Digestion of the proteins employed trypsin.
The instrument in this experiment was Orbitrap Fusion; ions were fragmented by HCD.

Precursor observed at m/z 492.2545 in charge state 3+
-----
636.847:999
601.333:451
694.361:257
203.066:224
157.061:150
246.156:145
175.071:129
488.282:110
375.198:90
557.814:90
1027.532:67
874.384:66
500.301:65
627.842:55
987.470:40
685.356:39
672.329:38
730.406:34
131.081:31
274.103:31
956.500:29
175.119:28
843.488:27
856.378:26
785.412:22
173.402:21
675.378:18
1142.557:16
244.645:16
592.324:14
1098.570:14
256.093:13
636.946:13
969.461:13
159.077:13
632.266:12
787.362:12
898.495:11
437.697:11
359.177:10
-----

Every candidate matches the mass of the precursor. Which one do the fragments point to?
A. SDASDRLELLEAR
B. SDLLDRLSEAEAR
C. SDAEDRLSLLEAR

Answer: A, SDASDRLELLEAR. Matched b and y ions: 18 for A, 6 for B and 14 for C.

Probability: 99%
Assignments: y1 (175.119), y2 (246.156), y3 (375.198), y4 (488.282), y4++ (244.645), y6 (730.406), y7 (843.488), y8++ (500.301), y9++ (557.814), y10++ (601.333), y11++ (636.847), y12++ (694.361), b2 (203.066), b3 (274.103), b6 (632.266), b8 (874.384), b8++ (437.697), b9 (987.470), y10-H2O++ (592.324), y11-H2O++ (627.842), y12-H2O++ (685.356), b3-H2O (256.093), b8-H2O (856.378), b9-H2O (969.461), a2 (175.071), AS-CO internal (131.081), AS internal (159.077)